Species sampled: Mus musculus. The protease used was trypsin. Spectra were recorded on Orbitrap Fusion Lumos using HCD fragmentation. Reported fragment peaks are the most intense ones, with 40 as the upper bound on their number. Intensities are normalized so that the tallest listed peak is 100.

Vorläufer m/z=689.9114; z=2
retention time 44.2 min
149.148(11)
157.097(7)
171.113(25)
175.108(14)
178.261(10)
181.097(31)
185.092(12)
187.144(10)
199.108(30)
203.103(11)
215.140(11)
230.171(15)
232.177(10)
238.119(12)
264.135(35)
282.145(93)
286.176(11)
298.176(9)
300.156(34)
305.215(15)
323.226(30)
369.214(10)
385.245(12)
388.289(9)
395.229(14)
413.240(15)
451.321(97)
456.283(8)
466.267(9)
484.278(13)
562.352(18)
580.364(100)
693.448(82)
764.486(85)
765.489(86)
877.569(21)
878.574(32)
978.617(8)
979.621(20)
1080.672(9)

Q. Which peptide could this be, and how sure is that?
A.
#1 TTPTTLALEK[+304.2071] (almost certain, 99%)

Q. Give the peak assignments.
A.
451.32  y1
580.36  y2
693.45  y3
764.49  y4
877.57  y5
978.62  y6
203.10  b2
300.16  b3
562.35  y2-H2O
185.09  b2-H2O
282.15  b3-H2O
175.11  a2
171.11  int(TP-CO)
181.10  int(TP-H2O)
187.14  int(TL-CO)
199.11  int(TP)
215.14  int(TL)
286.18  int(TLA)
413.24  int(PTTL)
484.28  int(PTTLA)
305.22  intact tag